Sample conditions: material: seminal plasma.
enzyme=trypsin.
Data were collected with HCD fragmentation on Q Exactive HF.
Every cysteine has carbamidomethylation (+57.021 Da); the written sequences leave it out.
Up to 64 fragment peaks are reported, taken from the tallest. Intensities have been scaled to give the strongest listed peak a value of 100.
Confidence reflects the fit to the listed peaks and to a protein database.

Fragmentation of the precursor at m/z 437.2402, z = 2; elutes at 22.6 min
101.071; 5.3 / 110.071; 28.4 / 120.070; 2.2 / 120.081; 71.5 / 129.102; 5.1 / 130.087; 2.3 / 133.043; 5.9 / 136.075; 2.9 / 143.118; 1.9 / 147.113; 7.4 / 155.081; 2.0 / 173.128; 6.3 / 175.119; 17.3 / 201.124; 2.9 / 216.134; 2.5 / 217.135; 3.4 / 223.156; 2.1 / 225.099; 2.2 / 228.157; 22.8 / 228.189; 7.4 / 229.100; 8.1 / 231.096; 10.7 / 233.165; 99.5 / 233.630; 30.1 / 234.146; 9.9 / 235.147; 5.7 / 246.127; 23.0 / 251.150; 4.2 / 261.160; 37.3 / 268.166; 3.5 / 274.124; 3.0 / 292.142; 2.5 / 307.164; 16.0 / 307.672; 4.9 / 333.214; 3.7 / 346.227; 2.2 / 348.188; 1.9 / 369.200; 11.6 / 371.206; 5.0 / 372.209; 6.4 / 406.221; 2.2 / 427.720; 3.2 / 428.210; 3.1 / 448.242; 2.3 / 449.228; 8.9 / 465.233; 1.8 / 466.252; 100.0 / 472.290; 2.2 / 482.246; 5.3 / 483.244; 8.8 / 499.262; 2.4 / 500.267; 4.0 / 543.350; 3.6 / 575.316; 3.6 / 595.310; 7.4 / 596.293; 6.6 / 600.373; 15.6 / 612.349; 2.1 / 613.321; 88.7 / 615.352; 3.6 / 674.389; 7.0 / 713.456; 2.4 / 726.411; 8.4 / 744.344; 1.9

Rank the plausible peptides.
1. FIFPGHR, 0.99

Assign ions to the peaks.
175.119,y_1
369.200,y_3
466.252,y_4
233.630,y_4^2+
613.321,y_5
307.164,y_5^2+
726.411,y_6
261.160,b_2
448.242,y_4-18
449.228,y_4-17
596.293,y_5-17
233.165,a_2
155.081,internal PG
292.142,internal PGH
110.071,Imm-H
120.081,Imm-F

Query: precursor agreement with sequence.
We calculate m/z 437.2401, so the error is +0.2 ppm.

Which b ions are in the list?
b2.

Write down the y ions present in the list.
y1, y3, y4, y5 and y6.